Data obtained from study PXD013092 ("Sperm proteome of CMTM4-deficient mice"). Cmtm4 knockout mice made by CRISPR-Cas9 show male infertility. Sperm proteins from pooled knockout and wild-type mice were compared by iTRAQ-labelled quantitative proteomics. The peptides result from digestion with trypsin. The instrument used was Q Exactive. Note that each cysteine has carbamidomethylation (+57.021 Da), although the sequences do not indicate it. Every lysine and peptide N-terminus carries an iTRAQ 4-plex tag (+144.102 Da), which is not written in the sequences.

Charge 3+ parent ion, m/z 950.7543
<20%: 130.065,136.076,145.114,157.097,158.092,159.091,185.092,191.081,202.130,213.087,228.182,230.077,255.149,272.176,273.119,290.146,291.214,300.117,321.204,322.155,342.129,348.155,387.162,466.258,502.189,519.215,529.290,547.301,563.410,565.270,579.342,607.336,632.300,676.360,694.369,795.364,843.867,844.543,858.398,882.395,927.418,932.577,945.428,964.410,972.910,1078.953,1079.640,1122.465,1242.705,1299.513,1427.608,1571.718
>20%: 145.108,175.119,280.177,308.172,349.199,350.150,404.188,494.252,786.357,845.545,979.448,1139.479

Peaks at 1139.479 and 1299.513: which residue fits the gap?
Spacing 160.034 -> cysteine (C) with carbamidomethylation, residue mass 160.031.

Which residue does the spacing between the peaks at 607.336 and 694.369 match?
For a gap of 87.033, the match is serine (S), with residue mass 87.032.

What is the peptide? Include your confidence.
{"YWLSPDEEDKCCPSYLDNDR": "high"}

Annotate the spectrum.
404.188 is y3, 175.119 is y1, 308.172 is b1, 145.108 is intact tag, 979.448 is y8, 786.357 is y11²⁺, 494.252 is b2, 1139.479 is y9, 280.177 is a1, 136.076 is imm Y, 1299.513 is y10, 519.215 is y4, 607.336 is b3, 159.091 is imm W, 213.087 is PD internal, 387.162 is y3-NH3, 632.300 is y5, 795.364 is y6, 676.360 is b4-H2O, 882.395 is y7, 158.092 is y1-NH3, 972.910 is y14²⁺, 273.119 is y2-NH3, 185.092 is SP internal, 858.398 is PDEEDK internal, 1122.465 is y17²⁺, 342.129 is PDE internal, 579.342 is a3, 1078.953 is y16²⁺, 348.155 is PSY internal, 230.077 is DN internal, 466.258 is a2, 300.117 is SPD internal, 694.369 is b4, 502.189 is y4-NH3, 290.146 is y2, 843.867 is y12²⁺, 1571.718 is y11, 157.097 is SP-CO internal

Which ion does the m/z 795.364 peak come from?
Ion y6 is the peak at m/z 795.364: the last 6 residues (YLDNDR), charge 1+.

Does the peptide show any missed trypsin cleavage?
The enzyme failed to cut after K10, giving a count of 1.

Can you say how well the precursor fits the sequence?
The calculated m/z is 950.7578, so the error is -3.7 ppm.